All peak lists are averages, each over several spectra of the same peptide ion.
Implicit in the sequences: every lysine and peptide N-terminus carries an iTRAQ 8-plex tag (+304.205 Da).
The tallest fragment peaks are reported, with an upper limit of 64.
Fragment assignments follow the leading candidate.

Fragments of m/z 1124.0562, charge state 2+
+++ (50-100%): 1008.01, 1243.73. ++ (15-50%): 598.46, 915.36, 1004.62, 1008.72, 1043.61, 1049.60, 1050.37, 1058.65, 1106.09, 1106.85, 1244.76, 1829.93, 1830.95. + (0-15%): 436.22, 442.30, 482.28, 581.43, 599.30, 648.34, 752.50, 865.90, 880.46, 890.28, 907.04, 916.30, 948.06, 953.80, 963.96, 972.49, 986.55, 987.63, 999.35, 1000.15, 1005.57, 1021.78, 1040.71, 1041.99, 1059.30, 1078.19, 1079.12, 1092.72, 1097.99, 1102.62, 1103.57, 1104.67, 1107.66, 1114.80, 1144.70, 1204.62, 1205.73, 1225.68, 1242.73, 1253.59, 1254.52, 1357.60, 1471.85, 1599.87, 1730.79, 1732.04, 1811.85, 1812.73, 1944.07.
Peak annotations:
648.34 y6
1004.62 y9 +NNQ
1103.57 y10 +V
1204.62 y11 +T
1811.85 y17
436.22 b1 +M
752.50 b5
880.46 b6 +Q
1043.61 b7 +Y
1144.70 b8 +T
1243.73 b9 +V
1357.60 b10 +N
1471.85 b11 +N
1599.87 b12 +Q
1730.79 b13 +M
1829.93 b14 +V
1944.07 b15 +N
986.55 y9-H2O
987.63 y9-NH3
1225.68 b9-H2O
1005.57 y9 M+1
1205.73 y11 M+1
1244.76 b9 M+1
1812.73 y17 M+1
1830.95 b14 M+1
Match: MGGTTQYTVNNQMVNATL
P(correct): 99%
Mods: only the fixed ones | Chemical formula: C87[13C]7H155N26[15N]O32S2 | Monoisotopic mass: 2246.0978 Da | Backbone bonds with an ion: 12 of 17 | Protein match: Ribulose bisphosphate carboxylase/oxygenase activase, chloroplastic (RCA, P10896) | Protein positions: 237-254 | Protein's organism: Arabidopsis thaliana | Order not fixed by the main ion series: G2-T5, A16-L18

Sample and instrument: Biological source: Arabidopsis thaliana. Precursor fragmentation: CID. MS2 resolution: low (0.5 m/z tolerance).